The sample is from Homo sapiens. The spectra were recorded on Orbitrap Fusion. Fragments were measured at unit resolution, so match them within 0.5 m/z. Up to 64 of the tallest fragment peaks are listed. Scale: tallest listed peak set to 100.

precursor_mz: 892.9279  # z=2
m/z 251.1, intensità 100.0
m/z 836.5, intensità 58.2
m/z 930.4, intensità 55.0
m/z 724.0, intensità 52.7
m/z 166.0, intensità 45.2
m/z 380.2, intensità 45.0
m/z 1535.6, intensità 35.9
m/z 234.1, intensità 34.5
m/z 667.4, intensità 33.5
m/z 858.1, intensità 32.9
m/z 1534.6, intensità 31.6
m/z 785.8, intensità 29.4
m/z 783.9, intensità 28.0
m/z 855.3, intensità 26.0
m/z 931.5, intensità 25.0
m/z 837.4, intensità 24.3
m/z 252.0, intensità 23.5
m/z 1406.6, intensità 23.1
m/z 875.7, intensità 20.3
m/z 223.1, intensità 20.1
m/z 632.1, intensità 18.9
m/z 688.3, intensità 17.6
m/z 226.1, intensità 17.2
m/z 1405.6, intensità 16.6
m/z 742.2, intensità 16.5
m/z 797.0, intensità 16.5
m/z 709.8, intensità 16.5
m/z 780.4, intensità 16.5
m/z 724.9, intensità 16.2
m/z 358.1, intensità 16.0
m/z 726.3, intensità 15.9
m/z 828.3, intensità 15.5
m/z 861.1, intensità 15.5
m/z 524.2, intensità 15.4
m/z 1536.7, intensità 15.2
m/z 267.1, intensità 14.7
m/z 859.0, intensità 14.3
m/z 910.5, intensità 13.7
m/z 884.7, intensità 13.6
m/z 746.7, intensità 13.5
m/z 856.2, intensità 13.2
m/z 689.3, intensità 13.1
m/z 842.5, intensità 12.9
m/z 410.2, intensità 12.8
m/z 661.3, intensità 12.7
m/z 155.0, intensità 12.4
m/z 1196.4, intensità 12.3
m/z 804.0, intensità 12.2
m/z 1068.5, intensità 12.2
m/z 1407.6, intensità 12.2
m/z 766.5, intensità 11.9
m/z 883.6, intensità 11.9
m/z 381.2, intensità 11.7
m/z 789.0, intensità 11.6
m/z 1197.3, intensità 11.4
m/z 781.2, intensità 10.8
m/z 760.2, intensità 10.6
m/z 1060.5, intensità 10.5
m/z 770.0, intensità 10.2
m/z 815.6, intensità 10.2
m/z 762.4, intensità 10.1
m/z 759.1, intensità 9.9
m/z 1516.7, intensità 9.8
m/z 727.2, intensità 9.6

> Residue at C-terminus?
Lysine [K].

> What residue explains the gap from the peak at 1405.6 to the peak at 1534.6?
The residue matching the gap of 129.0 is glutamate (E), residue mass 129.0.

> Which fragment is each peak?
y1 = 155.0, y2 = 226.1, y4 = 410.2, y5 = 524.2, y6 = 661.3, y7 = 762.4, y9 = 930.4, y13 = 1405.6, y14 = 1534.6, y15++ = 836.5, b2 = 251.1, b3 = 380.2, b6 = 726.3, b7 = 855.3, b12++ = 688.3, b13++ = 724.0, b14++ = 780.4, a2 = 223.1, b3 isotope = 381.2, b6 isotope = 727.2, b7 isotope = 856.2, y9 isotope = 931.5, y14 isotope = 1535.6

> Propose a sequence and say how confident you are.
1. IHEGC[+57.0215]EEPATHNALAK[+8.0142], confident, 99%

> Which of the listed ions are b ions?
b2, b3, b6, b7, b12, b13 and b14.

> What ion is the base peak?
m/z 251.1 is identified as b2, representing the first 2 residues (IH), charge 1+.

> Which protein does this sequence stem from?
Clathrin heavy chain 1 (CLTC, Q00610), residues 866 to 881.